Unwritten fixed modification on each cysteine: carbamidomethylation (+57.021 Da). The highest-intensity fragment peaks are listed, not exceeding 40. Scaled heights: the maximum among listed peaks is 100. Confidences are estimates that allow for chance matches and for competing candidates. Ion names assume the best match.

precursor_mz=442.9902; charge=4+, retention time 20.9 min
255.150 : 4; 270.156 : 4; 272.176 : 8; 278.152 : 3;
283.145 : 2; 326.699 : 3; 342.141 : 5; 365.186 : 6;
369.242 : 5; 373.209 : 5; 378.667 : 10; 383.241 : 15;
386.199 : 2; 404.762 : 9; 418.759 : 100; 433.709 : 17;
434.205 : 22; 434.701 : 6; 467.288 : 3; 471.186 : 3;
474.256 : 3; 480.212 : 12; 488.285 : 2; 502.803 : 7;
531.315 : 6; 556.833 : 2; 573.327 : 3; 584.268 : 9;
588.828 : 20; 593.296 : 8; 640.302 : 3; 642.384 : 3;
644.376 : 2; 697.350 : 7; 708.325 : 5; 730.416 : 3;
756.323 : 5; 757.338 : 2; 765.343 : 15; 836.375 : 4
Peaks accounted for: y2 +MK = 278.152 | y3 +S = 365.186 | y4 +D = 480.212 | y5 +L = 593.296 | y6 +D = 708.325 | y7 +G = 765.343 | y8 +A = 836.375 | b4++ = 270.156 | b5++ +I = 326.699 | b6++ +L = 383.241 | b7++ +A = 418.759 | b8++ +P = 467.288 | b9++ +A = 502.803 | b10++ +G = 531.315 | b11++ +D = 588.828
Leading candidate: RRPEILAPAGDLDSMK, 99%
Monoisotopic mass: 1767.9302 Da | Share of listed intensity explained: 60% | Bond coverage: 11 of 15 | From protein: Peptidase, U32 family (MXAN_5839, Q1D047) | Protein's organism: Myxococcus xanthus | Residues whose order the peaks leave open: R1-E4, M15-K16

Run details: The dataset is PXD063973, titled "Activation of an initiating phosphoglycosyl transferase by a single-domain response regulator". Derived from Myxococcus xanthus DK 1622. Recorded for this sample: strain: DK1622 background; material: cells. Digestion: trypsin. Acquisition details: instrument Orbitrap Exploris 480, fragmentation HCD.